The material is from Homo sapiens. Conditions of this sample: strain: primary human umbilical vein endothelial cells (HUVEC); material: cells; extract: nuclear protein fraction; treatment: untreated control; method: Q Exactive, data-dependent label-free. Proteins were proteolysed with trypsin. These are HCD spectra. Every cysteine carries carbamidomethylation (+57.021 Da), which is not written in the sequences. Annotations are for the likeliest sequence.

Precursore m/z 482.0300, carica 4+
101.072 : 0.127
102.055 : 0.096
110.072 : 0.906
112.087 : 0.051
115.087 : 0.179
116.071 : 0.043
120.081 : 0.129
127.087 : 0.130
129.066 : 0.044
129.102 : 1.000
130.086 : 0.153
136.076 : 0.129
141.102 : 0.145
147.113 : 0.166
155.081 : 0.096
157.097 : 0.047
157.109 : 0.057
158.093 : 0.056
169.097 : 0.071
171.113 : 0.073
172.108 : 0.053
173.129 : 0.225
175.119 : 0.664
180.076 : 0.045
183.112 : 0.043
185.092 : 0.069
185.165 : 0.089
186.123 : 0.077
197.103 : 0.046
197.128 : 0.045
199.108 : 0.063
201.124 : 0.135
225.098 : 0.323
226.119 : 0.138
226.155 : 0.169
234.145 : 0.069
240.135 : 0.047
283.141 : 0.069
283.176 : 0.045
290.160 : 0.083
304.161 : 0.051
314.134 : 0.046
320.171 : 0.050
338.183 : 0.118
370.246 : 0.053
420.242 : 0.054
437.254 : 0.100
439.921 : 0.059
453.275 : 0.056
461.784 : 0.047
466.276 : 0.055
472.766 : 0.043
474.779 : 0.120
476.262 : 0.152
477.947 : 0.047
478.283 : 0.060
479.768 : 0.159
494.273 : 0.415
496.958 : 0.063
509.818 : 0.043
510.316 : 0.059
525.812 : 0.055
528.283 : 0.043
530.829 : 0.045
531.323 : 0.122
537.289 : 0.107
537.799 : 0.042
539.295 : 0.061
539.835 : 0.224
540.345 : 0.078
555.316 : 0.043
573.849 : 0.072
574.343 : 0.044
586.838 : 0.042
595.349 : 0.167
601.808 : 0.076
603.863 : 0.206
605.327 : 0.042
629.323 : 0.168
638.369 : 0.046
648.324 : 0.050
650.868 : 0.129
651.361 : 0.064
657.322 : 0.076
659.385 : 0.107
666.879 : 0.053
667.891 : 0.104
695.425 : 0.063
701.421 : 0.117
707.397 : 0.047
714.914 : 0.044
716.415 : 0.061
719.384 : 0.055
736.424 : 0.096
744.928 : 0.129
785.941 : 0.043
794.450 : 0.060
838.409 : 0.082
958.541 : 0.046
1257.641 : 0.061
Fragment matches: 129.10 VG-CO internal, 110.07 H immonium, 175.12 y1, 494.27 b5, 225.10 b2, 173.13 SL-CO internal, 539.84 y10²⁺, 603.86 y11²⁺, 595.35 y11-NH3²⁺, 476.26 b5-H2O, 141.10 PA-CO internal, 226.12 PQ internal, 201.12 SL internal, 127.09 GP-CO internal, 744.93 y14²⁺, 101.07 Q immonium, 531.32 y10-NH3²⁺, 474.78 y9-NH3²⁺, 338.18 b3, 659.39 y12-NH3²⁺, 667.89 y12²⁺, 437.25 b4, 155.08 GP internal, 736.42 y14-NH3²⁺, 171.11 LG internal, 169.10 PA internal, 283.14 GPQ internal, 695.43 y6, 496.96 y14³⁺, 716.42 y13²⁺, 478.28 y13³⁺ iso1, 510.32 y4-NH3, 157.11 y1-H2O, 158.09 y1-NH3, 719.38 b7, 466.28 a5, 112.09 R-NH3 immonium, 320.17 b3-H2O, 477.95 y13³⁺, 157.10 VG internal, 197.10 a2, 197.13 PV internal, 183.11 SL-H2O internal
Leading candidate: HSLVGPQQLGGRPAPVRR (high)
PTMs: none; Molecular formula: C83H141N31O22; Calculated monoisotopic mass: 1924.0867 Da; Share of listed intensity explained: 63%; Backbone bonds with an ion: 9 of 17; Protein's organism: Homo sapiens; Observed mass: 1924.091 Da